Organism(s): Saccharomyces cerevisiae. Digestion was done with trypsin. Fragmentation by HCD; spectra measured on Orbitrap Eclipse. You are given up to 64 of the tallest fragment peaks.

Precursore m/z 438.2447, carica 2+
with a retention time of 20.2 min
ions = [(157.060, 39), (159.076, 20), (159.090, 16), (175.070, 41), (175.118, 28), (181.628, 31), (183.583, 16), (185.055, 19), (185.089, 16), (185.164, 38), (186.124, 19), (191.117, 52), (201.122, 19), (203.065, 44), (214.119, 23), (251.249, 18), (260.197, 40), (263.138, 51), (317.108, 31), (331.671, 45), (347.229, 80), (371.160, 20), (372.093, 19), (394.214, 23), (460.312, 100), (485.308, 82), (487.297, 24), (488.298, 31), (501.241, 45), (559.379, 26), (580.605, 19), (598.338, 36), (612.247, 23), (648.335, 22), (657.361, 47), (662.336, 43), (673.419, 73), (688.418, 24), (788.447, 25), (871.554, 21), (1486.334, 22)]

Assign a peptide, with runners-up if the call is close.
SDNVISIK (confidence 99%)

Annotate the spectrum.
460.312: y4
347.229: y3
673.419: y6
203.065: b2
175.070: a2
260.197: y2
317.108: b3
559.379: y5
788.447: y7
185.055: b2-H2O

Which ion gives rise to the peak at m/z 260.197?
At m/z 260.197: y2, corresponding to the last 2 residues (IK), charge 1+.

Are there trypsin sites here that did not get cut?
None.

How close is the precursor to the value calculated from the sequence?
Referenced to the computed m/z of 438.2453, the error is -1.3 ppm.